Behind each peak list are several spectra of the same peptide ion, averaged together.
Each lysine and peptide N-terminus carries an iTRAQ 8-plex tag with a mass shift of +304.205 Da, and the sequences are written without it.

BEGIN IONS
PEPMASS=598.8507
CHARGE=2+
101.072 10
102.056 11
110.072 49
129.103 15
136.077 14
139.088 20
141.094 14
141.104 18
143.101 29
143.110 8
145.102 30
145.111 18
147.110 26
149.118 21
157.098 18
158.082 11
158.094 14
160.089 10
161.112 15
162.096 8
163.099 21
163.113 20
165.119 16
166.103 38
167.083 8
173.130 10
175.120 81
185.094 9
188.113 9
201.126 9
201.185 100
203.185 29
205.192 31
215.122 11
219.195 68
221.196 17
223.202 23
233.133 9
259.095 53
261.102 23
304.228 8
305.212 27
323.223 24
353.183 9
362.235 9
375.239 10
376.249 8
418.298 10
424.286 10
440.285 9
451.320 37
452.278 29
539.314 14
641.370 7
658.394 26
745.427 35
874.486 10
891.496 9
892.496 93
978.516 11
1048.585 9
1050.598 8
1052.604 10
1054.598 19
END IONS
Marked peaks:
175.120: y(1) +R
375.239: y(3) +SL
658.394: y(6) +PSV
745.427: y(7) +S
539.314: b(2) +FS
158.094: y(1)-NH3
641.370: y(6)-NH3
891.496: b(6)-H2O
424.286: a(1)
305.212: intact tag
Likeliest peptide: FSPSVSLR
Certainty: 99%
Theoretical neutral mass: 1195.6868 Da | Explained intensity: 17% | Protein match: Glycerol-3-phosphate acyltransferase (plsB, P0A7A7) | Order taken from the database: P3-V5, S6-L7

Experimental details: Sample from Escherichia coli. Frag. method: HCD.